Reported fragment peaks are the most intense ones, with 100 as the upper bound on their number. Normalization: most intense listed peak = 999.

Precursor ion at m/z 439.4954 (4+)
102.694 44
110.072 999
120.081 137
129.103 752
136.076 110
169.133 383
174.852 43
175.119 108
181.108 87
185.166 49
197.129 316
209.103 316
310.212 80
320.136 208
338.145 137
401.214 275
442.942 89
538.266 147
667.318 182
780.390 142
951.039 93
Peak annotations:
imm H: 110.072
int PV-CO: 169.133
y1: 175.119
a2: 181.108
int PV: 197.129
b2: 209.103
int PVL: 310.212
b3-H2O: 320.136
b3: 338.145
y3: 401.214
b5: 538.266
y5: 667.318
Call: HAELSKPVLIEHPER
Conf.: high
Precursor error: +2.8 ppm | Intensity explained: 69% | Backbone bonds with an ion: 6 of 14 | From protein: GumN family protein (HMPREF9195_02336, A0AA87TDW6)

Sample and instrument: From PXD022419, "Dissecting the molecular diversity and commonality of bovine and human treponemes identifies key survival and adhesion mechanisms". The sample: material: cell pellet. Proteolytic enzyme: trypsin. Spectra were acquired on Q Exactive.